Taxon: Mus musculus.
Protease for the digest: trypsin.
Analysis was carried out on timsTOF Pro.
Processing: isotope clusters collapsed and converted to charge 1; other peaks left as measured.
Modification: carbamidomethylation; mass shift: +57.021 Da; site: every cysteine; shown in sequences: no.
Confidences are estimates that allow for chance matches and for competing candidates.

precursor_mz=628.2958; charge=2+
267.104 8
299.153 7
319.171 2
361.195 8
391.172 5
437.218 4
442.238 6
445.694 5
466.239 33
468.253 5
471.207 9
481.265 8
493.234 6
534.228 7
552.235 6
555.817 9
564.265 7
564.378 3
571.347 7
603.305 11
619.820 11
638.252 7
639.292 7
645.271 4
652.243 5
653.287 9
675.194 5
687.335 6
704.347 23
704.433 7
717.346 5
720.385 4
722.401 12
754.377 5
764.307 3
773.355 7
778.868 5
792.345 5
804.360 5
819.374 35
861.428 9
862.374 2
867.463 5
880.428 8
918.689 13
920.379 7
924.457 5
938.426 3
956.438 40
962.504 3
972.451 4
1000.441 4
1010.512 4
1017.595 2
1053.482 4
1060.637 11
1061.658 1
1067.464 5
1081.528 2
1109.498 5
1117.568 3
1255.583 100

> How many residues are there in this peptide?
Peptide length = 11 residues.

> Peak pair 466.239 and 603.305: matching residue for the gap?
The peaks are 137.066 apart, matching histidine (H) with residue mass 137.059.

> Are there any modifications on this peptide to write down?
Nope.

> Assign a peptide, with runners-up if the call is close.
DALHDTHFGSR
Chance of being right: 0.99

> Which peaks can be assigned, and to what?
  319.171 y3
  466.239 y4
  603.305 y5
  704.347 y6
  819.374 y7
  956.438 y8
  437.218 b4
  552.235 b5
  653.287 b6
  938.426 y8-H2O
  534.228 b5-H2O
  1255.583 p